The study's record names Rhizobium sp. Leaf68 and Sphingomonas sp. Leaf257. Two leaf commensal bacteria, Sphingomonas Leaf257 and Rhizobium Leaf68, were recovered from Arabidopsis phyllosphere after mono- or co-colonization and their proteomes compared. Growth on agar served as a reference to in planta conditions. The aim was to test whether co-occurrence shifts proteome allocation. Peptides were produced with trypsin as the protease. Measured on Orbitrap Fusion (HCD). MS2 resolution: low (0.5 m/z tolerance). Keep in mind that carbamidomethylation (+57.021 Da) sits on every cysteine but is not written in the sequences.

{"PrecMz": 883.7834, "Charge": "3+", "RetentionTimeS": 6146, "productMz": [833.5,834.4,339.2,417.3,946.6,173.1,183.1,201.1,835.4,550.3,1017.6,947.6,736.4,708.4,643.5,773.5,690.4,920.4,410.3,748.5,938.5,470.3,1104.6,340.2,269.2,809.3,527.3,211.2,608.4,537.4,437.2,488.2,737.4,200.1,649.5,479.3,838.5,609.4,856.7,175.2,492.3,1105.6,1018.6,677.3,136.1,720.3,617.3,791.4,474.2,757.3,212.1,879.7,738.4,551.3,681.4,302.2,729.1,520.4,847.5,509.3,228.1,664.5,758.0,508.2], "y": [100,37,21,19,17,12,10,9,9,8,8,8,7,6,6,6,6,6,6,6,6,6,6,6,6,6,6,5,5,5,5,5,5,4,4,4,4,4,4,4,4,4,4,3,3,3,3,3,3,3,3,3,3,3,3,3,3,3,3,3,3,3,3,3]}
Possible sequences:
* TVTDAGYTEPTPIQASAIPSVLMMR (confidence 0.99)
Modifications: none
Calculated mass: 2648.3190 Da
Explained intensity: 69%
Source protein: DEAD/DEAH box helicase (N4G62_05010, A0ABU5LN91)
Position in protein: 15-39
Measured neutral mass: 2648.328 Da
Fragment annotation: [(136.1, "immonium Y"), (173.1, "a2"), (175.2, "y1"), (183.1, "b2-H2O"), (201.1, "b2"), (302.2, "b3"), (417.3, "b4 or y7 2+"), (437.2, "y3"), (470.3, "b5-H2O"), (488.2, "b5"), (527.3, "b6-H2O"), (550.3, "y4"), (551.3, "y4 isotope"), (617.3, "b12 2+"), (649.5, "y5"), (690.4, "b7-H2O"), (708.4, "b7"), (736.4, "y6"), (773.5, "b15 2+"), (791.4, "b8-H2O"), (809.3, "b8"), (833.5, "y7"), (834.4, "y7 isotope"), (856.7, "y16 2+"), (920.4, "b9-H2O"), (938.5, "b9"), (946.6, "y8"), (947.6, "y8 isotope"), (1017.6, "y9"), (1018.6, "y9 isotope"), (1104.6, "y10"), (1105.6, "y10 isotope")]